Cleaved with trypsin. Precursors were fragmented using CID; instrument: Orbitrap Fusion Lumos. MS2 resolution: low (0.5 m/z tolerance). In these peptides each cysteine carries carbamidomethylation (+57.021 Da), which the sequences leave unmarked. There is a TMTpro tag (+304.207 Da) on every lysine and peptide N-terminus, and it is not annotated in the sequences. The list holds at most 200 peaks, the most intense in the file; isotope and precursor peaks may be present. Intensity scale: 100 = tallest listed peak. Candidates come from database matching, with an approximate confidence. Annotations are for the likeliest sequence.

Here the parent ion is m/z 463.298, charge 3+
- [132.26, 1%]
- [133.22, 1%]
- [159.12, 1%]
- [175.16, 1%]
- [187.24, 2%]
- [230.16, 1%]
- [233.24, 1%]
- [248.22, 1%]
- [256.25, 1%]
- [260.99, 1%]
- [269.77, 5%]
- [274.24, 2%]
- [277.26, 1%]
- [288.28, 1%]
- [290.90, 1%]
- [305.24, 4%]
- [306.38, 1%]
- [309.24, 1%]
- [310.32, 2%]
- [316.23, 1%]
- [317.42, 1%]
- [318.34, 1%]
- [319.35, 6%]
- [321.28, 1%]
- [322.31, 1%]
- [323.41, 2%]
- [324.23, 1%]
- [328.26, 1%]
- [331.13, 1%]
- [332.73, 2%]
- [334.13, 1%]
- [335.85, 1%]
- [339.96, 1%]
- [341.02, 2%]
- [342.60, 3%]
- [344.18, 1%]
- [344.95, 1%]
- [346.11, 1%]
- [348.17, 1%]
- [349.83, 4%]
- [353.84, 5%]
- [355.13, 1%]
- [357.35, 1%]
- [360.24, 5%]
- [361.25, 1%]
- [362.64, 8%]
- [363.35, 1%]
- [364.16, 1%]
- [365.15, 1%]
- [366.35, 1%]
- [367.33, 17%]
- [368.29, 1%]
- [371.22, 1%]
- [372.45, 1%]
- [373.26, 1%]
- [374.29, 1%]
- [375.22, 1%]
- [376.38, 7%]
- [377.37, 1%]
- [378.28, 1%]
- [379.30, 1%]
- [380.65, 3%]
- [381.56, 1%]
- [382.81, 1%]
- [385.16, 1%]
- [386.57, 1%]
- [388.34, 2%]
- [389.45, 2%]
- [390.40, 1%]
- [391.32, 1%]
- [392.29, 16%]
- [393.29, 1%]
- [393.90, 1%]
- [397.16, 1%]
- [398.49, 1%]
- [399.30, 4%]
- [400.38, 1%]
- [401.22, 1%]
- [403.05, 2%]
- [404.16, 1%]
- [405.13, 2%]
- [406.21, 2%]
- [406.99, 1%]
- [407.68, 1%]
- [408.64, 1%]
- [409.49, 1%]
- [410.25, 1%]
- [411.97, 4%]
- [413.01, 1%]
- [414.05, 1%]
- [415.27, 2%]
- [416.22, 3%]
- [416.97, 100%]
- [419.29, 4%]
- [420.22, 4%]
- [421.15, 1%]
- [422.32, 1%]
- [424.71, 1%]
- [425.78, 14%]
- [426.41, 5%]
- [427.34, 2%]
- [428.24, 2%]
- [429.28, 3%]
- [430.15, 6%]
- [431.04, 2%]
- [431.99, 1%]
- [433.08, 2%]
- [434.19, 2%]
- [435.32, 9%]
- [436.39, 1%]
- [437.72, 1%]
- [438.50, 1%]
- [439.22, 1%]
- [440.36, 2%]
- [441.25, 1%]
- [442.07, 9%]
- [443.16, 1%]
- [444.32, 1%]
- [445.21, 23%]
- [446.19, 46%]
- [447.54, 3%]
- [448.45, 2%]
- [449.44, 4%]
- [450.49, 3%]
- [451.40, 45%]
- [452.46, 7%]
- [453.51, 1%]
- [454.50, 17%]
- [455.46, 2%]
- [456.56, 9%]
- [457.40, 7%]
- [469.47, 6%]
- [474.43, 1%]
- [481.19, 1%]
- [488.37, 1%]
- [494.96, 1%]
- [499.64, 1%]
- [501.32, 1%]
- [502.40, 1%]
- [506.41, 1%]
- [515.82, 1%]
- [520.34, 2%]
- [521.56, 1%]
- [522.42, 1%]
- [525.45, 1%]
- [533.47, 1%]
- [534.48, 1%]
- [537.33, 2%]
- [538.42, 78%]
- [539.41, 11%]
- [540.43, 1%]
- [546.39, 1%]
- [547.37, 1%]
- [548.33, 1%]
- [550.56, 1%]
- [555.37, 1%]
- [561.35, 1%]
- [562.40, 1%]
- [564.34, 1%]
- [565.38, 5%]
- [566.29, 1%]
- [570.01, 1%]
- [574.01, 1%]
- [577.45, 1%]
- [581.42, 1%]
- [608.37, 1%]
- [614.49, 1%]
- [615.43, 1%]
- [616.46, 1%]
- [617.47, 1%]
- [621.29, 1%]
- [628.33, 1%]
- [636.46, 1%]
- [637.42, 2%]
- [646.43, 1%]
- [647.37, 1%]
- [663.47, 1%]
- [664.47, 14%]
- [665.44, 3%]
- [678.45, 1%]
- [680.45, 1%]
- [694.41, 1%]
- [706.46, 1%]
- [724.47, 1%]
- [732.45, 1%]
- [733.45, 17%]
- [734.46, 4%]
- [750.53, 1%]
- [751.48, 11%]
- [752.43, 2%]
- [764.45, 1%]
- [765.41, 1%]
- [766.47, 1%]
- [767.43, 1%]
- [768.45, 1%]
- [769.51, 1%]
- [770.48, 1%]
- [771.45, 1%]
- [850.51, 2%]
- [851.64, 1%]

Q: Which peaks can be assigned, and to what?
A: b5-H2O 2+ at 416.97, y2 at 538.42, y1 at 451.40, b4-H2O 2+ at 367.33, b4-H2O at 733.45, b5 2+ at 425.78, b3 at 664.47, y2 isotope at 539.41, b4 at 751.48, b4 2+ at 376.38, b2 at 565.38, y2 2+ at 269.77, b4-H2O isotope at 734.46, b3 isotope at 665.44, a2 at 537.33, b4 isotope at 752.43, b2 isotope at 566.29

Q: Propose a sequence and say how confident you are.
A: {"FLVSVSK": "confident, 99%"}

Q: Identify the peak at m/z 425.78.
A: Peak m/z 425.78 -> b5 2+: the first 5 residues (FLVSV), charge 2+.